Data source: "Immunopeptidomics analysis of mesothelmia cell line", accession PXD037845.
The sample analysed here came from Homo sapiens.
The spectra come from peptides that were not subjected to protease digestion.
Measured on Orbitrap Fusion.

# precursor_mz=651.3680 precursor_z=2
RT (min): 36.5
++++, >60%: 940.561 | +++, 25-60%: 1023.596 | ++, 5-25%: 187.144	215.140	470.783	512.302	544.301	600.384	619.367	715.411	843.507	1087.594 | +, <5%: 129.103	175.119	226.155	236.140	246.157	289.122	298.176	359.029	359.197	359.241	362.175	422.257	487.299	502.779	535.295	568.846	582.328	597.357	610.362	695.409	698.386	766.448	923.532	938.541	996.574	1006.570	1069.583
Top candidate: TIM[Oxidation]PKDIQLAR (near certain, 99%)
Modifications: oxidation on M3
Formula: C56H100N16O17S
Calculated mass: 1300.7173 Da
Share of listed intensity explained: 94%
Cleavages seen: 9 of 10
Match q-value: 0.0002
Order not shown by the fragments: T1-I2
Peak labels:
y1 175.12
y2 246.16
y3 359.24
y4 487.30
y5 600.38
y6 715.41
y7 843.51
y7(2+) 422.26
y8 940.56
y8(2+) 470.78
y9 1087.59
y9(2+) 544.30
b2 215.14
b3 362.18
y6-NH3 698.39
y8-NH3 923.53
y9-CH4SO 1023.60
y9-H2O 1069.58
y9-CH4SO(2+) 512.30
y9-H2O(2+) 535.30
b3-CH4SO 298.18
a2 187.14
parent-CH4SO(2+) 619.37
int PK 226.16
int PKDIQ 582.33
int PKDIQL 695.41